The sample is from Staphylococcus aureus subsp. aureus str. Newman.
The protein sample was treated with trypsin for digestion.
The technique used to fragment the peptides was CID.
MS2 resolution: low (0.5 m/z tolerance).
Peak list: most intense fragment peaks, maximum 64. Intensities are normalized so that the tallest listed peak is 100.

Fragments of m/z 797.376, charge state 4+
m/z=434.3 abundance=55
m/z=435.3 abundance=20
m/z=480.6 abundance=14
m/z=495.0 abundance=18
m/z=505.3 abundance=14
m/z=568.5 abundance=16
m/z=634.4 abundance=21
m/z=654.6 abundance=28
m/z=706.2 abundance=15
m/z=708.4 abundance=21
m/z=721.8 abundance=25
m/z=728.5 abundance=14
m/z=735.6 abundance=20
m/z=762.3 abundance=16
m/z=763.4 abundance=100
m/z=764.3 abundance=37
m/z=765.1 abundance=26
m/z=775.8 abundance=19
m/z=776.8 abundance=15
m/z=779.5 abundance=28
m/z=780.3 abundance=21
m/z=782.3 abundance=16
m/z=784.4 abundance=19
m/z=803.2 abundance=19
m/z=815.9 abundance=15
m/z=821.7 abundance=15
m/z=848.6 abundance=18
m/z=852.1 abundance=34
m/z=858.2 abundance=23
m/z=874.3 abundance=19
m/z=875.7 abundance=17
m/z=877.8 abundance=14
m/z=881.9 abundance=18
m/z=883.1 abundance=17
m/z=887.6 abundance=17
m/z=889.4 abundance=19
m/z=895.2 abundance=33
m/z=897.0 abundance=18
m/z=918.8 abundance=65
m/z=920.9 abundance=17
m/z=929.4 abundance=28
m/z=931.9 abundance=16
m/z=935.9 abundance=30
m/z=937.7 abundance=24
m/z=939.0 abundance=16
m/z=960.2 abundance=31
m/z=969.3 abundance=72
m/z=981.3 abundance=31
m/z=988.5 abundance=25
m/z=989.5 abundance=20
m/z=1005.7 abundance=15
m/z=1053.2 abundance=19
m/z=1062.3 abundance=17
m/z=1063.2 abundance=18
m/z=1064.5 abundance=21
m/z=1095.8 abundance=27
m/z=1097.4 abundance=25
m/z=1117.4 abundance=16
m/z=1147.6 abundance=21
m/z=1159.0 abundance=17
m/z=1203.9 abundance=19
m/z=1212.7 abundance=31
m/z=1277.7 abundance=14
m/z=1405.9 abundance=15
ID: NLGIHVASPVFDGANDDDVWSTIEEAGMAR
Posterior probability: 0.90
Modifications: none
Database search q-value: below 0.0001
Source protein: DNA-directed RNA polymerase subunit beta (rpoB, A6QEJ4)
Protein positions: 982-1011
Precursor neutral mass: 3185.475 Da
Marked peaks: y4 (434.3), y5 (505.3), y7 (763.4), y10 (1064.5), b9 (889.4), b10 (988.5), b10^2 (495.0), b11^2 (568.5), b13^2 (654.6), b20^2 (1062.3), b23^2 (1212.7), b27^2 (1405.9), b20-18^2 (1053.2), y6 or b6 (634.4), b19^2 or y18^2 (969.3), y4+i (435.3), y7+i (764.3), b10+i (989.5)